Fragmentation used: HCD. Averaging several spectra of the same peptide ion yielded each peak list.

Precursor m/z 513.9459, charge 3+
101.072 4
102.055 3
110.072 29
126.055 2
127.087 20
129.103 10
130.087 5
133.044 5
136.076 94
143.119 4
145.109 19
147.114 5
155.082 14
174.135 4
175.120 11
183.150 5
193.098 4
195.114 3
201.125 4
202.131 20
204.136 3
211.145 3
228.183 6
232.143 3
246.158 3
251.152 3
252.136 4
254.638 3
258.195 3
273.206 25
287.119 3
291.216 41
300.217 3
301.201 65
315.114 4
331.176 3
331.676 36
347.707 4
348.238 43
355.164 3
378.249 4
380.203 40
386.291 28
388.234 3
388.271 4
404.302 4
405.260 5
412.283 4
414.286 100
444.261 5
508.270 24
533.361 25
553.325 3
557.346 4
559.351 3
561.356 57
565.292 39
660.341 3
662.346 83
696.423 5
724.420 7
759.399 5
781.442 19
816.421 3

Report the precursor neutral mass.
In daltons, 1538.816, from (m/z − 1.00728) × 3.

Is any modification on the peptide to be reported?
Yes, the peptide bears an iTRAQ 4-plex tag on the N-terminus, carbamidomethylation on C10 and an iTRAQ 4-plex tag on K12.

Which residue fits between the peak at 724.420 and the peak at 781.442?
The peaks are 57.022 apart, matching glycine (G) with residue mass 57.021.

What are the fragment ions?
291.216  y1
348.238  y2
508.270  y3
254.638  y3++
565.292  y4
662.346  y5
331.676  y5++
759.399  y6
380.203  y6++
816.421  y7
202.131  b1
301.201  b2
414.286  b3
561.356  b4
724.420  b5
781.442  b6
174.135  a1
273.206  a2
386.291  a3
533.361  a4
696.423  a5
127.087  internal GP-CO
155.082  internal GP
195.114  internal PP
252.136  internal GPP
315.114  internal PGC[+57.0215]
133.044  immonium C(cam)
136.076  immonium Y
145.109  cleaved tag

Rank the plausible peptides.
[+144.1021]-GVLFYGPPGC[+57.0215]GK[+144.1021] (99%)

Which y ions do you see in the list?
y1, y2, y3, y4, y5, y6 and y7.

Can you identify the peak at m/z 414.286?
m/z 414.286 corresponds to b3, i.e. the first 3 residues (GVL), charge 1+.